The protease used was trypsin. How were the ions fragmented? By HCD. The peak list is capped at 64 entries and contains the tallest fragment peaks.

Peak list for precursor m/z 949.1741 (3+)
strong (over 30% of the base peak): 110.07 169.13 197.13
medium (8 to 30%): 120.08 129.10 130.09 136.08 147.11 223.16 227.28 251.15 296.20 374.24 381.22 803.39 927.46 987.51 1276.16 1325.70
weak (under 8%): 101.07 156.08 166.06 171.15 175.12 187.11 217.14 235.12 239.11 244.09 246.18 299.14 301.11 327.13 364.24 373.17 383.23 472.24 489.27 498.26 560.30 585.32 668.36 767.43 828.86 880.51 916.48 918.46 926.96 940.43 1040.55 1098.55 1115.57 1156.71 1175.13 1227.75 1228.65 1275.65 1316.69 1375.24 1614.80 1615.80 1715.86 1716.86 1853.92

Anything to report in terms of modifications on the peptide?
Modifications to report: none.

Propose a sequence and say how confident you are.
1. PVVSDGLVLIHTSNGQLQALNEADGAVK	high, 99%

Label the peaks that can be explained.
[(101.07, "imm. Q"), (110.07, "imm. H"), (129.10, "y(1)-H2O"), (130.09, "y(1)-NH3"), (147.11, "y(1)"), (169.13, "a(2)"), (187.11, "int(VS)"), (197.13, "b(2)"), (223.16, "int(IH-CO)"), (239.11, "int(HT)"), (244.09, "int(NE)"), (246.18, "y(2)"), (251.15, "int(IH)"), (296.20, "b(3)"), (364.24, "int(LIH)"), (373.17, "int(SDGL)"), (374.24, "y(4)"), (383.23, "b(4)"), (472.24, "y(5)-NH3"), (489.27, "y(5)"), (498.26, "b(5)"), (560.30, "y(6)"), (668.36, "b(7)"), (767.43, "b(8)"), (803.39, "y(8)"), (880.51, "b(9)"), (916.48, "y(9)"), (918.46, "y(18)-NH3^2"), (926.96, "y(18)^2"), (927.46, "y(18)^2 iso1"), (987.51, "y(10)"), (1098.55, "y(11)-NH3"), (1115.57, "y(11)"), (1228.65, "y(12)"), (1275.65, "y(25)^2"), (1316.69, "y(26)-NH3^2"), (1614.80, "y(16)"), (1615.80, "y(16) iso1"), (1715.86, "y(17)"), (1716.86, "y(17) iso1")]

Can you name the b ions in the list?
b2, b3, b4, b5, b7, b8 and b9.

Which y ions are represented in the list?
y1, y2, y4, y5, y6, y8, y9, y10, y11, y12, y16, y17, y18 and y25.

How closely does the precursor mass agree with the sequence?
That is an error of +0.8 ppm, since the calculated m/z is 949.1733.

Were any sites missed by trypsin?
Zero missed sites.